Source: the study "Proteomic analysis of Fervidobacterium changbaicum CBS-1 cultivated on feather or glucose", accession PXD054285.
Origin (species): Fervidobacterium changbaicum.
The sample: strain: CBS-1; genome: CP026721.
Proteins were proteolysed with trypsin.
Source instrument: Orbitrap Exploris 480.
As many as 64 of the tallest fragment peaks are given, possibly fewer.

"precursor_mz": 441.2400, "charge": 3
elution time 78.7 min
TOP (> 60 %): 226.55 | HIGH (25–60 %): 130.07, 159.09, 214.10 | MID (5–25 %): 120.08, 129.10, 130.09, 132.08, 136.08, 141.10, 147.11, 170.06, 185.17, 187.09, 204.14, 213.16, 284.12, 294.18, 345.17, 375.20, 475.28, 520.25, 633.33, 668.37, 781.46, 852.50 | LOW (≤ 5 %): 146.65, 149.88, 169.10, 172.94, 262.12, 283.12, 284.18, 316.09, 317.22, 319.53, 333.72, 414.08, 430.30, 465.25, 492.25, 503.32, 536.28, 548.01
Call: WWPADVHLIGK - confident
Modifications: none; Molecular formula: C65H92N16O14; Calculated monoisotopic mass: 1320.6979 Da; Mass error: +0.2 ppm; Observed mass: 1320.698 Da; Order taken from the database: none
Matched peaks: 159.09 (Imm-W), 204.14 (y2), 129.10 (y1-H2O), 781.46 (y7), 475.28 (y9²⁺), 147.11 (y1), 520.25 (int. PADVH), 130.09 (y1-NH3), 284.12 (int. PAD), 345.17 (a2), 852.50 (y8), 633.33 (int. PADVHL), 284.18 (y5²⁺), 465.25 (int. DVHL), 317.22 (y3), 430.30 (y4), 333.72 (y6²⁺)